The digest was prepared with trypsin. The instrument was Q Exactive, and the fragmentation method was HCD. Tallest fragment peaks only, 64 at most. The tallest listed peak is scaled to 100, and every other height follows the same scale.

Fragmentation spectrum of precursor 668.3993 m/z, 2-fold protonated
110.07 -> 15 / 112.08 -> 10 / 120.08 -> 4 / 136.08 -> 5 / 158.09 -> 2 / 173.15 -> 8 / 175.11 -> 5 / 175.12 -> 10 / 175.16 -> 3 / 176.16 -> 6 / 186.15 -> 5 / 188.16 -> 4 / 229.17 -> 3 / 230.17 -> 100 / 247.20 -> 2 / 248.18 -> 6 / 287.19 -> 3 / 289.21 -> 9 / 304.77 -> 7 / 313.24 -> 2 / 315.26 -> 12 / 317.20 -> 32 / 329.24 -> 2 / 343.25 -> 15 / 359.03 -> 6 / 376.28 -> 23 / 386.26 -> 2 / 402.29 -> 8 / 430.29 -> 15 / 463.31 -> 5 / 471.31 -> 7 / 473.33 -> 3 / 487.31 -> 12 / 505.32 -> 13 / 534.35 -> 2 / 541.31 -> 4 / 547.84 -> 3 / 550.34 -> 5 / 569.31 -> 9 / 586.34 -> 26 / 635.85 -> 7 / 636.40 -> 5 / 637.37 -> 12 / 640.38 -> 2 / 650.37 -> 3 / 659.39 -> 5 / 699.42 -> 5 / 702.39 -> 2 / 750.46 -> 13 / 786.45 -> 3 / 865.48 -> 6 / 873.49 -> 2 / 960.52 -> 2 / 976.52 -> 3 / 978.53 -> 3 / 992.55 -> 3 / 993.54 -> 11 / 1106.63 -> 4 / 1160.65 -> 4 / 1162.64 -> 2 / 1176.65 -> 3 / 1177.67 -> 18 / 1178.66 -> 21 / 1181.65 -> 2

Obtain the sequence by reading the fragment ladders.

A neutral mass of 1334.784 Da follows from the precursor at m/z 668.3993 with charge 2+.

y series, reading in from the C-terminus, initial value water plus a proton (19.018):
y1 376.28: +357.26 = K(+229.16)
y2 463.31: +87.03 = S
y3 550.34: +87.03 = S
y4 637.37: +87.03 = S
y5 750.46: +113.09 = L/I
y6 865.48: +115.02 = D
y7 993.54: +128.06 = Q
What is left from the last y ion to MH+: 342.25 = L/I with the terminal +229.16

b series, read from the N-terminus, beginning at a proton (1.007):
b1 343.25: +342.24 = L/I with the terminal +229.16
b2 471.31: +128.06 = Q
b3 586.34: +115.03 = D
b4 699.42: +113.08 = L/I
b5 786.45: +87.03 = S
b6 873.49: +87.04 = S
b7 960.52: +87.03 = S
Last b ion to MH+ minus water: 357.26 = K(+229.16)

Result: (+229.16)-IQDISSSK(+229.16), 1334.781 Da (calculated). The masses do not tell L from I, so that choice is not read from the ladders.

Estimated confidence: 99%
Annotation:
- 230.17: intact tag
- 315.26: a1
- 343.25: b1
- 376.28: y1
- 463.31: y2
- 471.31: b2
- 550.34: y3
- 586.34: b3
- 637.37: y4
- 659.39: p-H2O(2+)
- 699.42: b4
- 750.46: y5
- 786.45: b5
- 865.48: y6
- 873.49: b6
- 960.52: b7
- 976.52: y7-NH3
- 993.54: y7